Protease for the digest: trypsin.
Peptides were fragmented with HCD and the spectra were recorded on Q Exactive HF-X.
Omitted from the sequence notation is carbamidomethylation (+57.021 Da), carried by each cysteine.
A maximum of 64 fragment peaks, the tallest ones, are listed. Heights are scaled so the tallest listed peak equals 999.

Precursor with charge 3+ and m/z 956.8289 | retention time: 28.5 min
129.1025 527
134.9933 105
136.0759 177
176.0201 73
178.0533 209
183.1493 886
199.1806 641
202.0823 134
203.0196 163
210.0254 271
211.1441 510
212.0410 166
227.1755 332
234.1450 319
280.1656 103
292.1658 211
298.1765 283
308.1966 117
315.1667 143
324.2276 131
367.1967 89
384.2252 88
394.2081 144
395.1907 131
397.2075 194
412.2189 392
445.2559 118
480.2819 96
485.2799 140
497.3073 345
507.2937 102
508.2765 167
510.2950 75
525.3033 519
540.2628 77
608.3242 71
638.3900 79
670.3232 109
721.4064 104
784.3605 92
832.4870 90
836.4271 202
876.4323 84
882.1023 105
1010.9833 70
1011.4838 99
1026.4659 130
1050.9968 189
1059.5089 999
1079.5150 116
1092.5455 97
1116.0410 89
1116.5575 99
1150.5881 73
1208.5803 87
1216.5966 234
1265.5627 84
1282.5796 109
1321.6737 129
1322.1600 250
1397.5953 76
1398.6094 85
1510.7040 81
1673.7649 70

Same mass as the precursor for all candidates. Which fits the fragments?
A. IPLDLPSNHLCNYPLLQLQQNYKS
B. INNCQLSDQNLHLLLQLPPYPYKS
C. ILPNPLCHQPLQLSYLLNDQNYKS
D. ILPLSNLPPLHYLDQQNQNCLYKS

The answer is D, ILPLSNLPPLHYLDQQNQNCLYKS.

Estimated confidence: firm, 99%
Peak assignments:
y2	234.1450
y3	397.2075
y4	510.2950
y5	670.3232
y6	784.3605
y8	1026.4659
y10	1282.5796
y11	1397.5953
y12	1510.7040
y13	1673.7649
y16 2+	1010.9833
y17 2+	1059.5089
y18 2+	1116.0410
y20 2+	1216.5966
y22 2+	1321.6737
b2	227.1755
b3	324.2276
b6	638.3900
y10-NH3	1265.5627
y17-NH3 2+	1050.9968
a2	199.1806
int(PLS-H2O)	280.1656
int(PLS)	298.1765
int(LPP)	308.1966
int(LSN)	315.1667
int(PLSN)	412.2189
int(PPLH)	445.2559
int(PLSNL)	525.3033
int(PPLHYL)	721.4064
Imm-Y	136.0759
y16 2+ M+1	1011.4838
y11 M+1	1398.6094